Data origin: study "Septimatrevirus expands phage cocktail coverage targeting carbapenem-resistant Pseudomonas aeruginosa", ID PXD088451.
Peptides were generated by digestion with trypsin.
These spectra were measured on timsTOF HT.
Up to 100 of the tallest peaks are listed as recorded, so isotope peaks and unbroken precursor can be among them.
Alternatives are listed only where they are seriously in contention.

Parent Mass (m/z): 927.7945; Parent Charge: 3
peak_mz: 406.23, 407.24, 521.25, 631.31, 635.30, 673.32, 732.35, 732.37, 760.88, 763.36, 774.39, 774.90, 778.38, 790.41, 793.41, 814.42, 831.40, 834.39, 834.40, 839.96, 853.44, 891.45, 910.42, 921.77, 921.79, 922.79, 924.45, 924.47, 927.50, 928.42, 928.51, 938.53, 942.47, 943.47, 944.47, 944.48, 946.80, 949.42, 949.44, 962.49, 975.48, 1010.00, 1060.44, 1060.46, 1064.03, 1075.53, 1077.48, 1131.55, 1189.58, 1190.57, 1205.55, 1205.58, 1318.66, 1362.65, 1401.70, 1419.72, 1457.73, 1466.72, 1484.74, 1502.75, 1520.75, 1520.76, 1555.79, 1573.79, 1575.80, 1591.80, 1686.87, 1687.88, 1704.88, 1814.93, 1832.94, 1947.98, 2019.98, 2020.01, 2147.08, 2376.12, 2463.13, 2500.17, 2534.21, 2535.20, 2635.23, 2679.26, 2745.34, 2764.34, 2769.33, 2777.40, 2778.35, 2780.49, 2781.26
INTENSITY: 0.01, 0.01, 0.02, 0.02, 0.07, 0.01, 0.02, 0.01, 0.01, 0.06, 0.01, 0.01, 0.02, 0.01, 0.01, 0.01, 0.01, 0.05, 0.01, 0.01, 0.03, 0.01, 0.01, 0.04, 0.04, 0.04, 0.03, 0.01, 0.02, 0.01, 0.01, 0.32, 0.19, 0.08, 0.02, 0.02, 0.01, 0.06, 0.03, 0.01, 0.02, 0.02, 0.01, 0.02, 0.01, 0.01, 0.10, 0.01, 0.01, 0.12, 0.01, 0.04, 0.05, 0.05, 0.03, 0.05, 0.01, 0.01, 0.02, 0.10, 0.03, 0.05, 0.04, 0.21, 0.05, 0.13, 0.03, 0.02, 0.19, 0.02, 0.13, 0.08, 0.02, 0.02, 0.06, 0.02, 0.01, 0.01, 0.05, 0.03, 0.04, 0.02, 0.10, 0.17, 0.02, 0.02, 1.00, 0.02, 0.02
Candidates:
1. EIFSK[Carbamidomethyl]QTADQLTTAIQDAQNDSATK (0.60)
2. E[Carbamidomethyl]IFSKQTADQLTTAIQDAQNDSATK (0.05)
Localization is not certain.
Neutral mass: 2780.362 Da
Identified fragments (first sequence): 406.23 (y4); 521.25 (y5); 635.30 (y6); 763.36 (y7); 834.39 (y8); 949.42 (y9); 1077.48 (y10); 1190.57 (y11); 631.31 (y12^2); 1362.65 (y13); 732.35 (y14^2); 910.42 (y17^2); 790.41 (b6); 891.45 (b7); 962.49 (b8); 1205.58 (b10); 1318.66 (b11); 1419.72 (b12); 1520.76 (b13); 760.88 (b13^2); 1591.80 (b14); 1704.88 (b15); 1832.94 (b16); 1947.98 (b17); 1010.00 (b18^2); 2147.08 (b19); 2376.12 (b21); 2463.13 (b22); 2534.21 (b23); 2635.23 (b24); 1060.46 (y10-NH3); 673.32 (y13-NH3^2); 1401.70 (b12-H2O); 1502.75 (b13-H2O); 1573.79 (b14-H2O); 1686.87 (b15-H2O); 1814.93 (b16-H2O); 921.79 (precursor-H2O^3); 1687.88 (b15-H2O+i); 2535.20 (b23+i)